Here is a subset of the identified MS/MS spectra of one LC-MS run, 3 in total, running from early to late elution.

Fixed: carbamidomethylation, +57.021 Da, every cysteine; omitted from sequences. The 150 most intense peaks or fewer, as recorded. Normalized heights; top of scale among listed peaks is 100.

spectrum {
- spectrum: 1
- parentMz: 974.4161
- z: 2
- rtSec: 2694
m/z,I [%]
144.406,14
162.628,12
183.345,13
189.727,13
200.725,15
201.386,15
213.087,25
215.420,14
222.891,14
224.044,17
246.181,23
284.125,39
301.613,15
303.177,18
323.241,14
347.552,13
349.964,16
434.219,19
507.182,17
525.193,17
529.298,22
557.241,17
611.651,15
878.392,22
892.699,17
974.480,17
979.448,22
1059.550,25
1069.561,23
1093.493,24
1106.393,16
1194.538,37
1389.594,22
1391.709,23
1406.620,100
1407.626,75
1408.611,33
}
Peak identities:
1406.620: y_12
1407.626: y_12 13C
284.125: internal PDA
1194.538: y_10
1093.493: y_9
1389.594: y_12-NH3
878.392: y_7
979.448: y_8
434.219: y_3
303.177: y_2
525.193: b_6-NH3
Candidate: GSNPDAPDTNTGNCLMQR
Confidence in the match: 90%
Mods: only the fixed ones
Explained intensity: 46%
Neutral mass: 1946.818 Da

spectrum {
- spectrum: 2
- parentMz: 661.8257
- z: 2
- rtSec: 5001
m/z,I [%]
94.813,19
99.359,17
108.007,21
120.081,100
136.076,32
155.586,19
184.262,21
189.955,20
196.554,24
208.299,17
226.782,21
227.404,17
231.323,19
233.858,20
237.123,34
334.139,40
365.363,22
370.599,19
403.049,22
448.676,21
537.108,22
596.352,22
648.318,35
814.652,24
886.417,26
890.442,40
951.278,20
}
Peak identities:
120.081: immonium F
890.442: y_8
334.139: b_3
648.318: y_6
Candidate: ADFVLEDGTLDK
Confidence in the match: 90%
Mods: none
Explained intensity: 30%
Neutral mass: 1321.637 Da

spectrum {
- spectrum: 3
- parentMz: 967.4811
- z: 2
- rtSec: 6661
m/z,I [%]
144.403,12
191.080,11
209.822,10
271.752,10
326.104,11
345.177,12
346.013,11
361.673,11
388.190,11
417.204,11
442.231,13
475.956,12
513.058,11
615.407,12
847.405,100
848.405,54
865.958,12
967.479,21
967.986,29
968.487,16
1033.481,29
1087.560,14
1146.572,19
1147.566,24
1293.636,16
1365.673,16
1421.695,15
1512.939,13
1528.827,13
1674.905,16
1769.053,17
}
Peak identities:
847.405: y_8
848.405: y_8 13C
1033.481: y_9
967.986: precursor++ 13C
1147.566: y_10 13C
967.479: precursor++
1146.572: y_10
1293.636: y_11
968.487: precursor++ 13C2
1421.695: y_13
1087.560: b_10
Candidate: KDPATGAFLWPGFGENAR
Confidence in the match: 90%
Mods: none
Explained intensity: 58%
Neutral mass: 1932.948 Da

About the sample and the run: Sample organism: Sparus aurata. Proteins were subjected to digestion with trypsin. Acquired on Q Exactive.